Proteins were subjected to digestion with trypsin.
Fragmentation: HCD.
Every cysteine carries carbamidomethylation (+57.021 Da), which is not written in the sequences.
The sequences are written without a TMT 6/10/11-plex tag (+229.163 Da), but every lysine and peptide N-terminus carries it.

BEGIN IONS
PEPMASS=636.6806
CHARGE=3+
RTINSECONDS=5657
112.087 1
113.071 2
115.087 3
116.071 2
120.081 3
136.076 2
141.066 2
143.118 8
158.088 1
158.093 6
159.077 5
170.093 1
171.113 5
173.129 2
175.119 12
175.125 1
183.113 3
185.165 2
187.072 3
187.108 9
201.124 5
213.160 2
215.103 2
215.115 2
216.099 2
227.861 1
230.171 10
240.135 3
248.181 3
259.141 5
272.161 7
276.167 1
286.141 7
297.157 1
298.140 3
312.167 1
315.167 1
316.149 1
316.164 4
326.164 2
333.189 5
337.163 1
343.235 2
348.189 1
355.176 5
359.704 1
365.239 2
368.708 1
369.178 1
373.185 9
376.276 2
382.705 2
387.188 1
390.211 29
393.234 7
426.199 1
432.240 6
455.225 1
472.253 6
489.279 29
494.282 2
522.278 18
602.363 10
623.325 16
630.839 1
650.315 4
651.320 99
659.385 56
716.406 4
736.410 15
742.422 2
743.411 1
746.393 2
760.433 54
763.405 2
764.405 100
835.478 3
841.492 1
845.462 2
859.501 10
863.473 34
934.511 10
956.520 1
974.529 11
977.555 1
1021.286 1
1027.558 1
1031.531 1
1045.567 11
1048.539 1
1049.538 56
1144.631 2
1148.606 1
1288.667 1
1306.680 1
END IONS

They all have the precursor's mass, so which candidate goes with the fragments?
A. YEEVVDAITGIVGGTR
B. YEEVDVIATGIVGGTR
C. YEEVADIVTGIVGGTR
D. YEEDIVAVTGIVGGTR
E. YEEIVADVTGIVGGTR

Option E: YEEIVADVTGIVGGTR. Matched ions (b and y): 13 for A, 13 for B, 15 for C, 15 for D and 21 for E.

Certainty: 99%
Peak assignments: 112.087 is Imm-R-NH3, 136.076 is Imm-Y, 141.066 is internal TG-H2O, 143.118 is internal VA-CO, 158.093 is y1-NH3, 159.077 is internal TG, 171.113 is internal VA, 173.129 is internal VT-CO, 175.119 is y1, 183.113 is internal VT-H2O, 185.165 is internal IV-CO, 187.072 is internal AD, 187.108 is internal DV-CO, 201.124 is internal VT, 213.160 is internal IV, 215.103 is internal DV, 216.099 is internal GGT, 230.171 is intact tag, 259.141 is y2-NH3, 272.161 is internal TGI, 276.167 is y2, 286.141 is internal VAD, 298.140 is internal DVT-H2O, 315.167 is internal VGGT, 316.149 is internal DVT, 316.164 is y3-NH3, 333.189 is y3, 365.239 is a1, 373.185 is y4-NH3, 387.188 is internal ADVT, 390.211 is y4, 393.234 is b1, 472.253 is y5-NH3, 489.279 is y5, 494.282 is a2, 522.278 is b2, 602.363 is y6, 623.325 is a3, 651.320 is b3, 659.385 is y7, 736.410 is a4, 742.422 is y8-H2O, 743.411 is y8-NH3, 746.393 is b4-H2O, 760.433 is y8, 764.405 is b4, 835.478 is a5, 841.492 is y9-H2O, 845.462 is b5-H2O, 859.501 is y9, 863.473 is b5, 934.511 is b6, 956.520 is y10-H2O, 974.529 is y10, 1027.558 is y11-H2O, 1031.531 is b7-H2O, 1045.567 is y11, 1049.538 is b7, 1144.631 is y12, 1148.606 is b8, 1288.667 is b10-H2O, 1306.680 is b10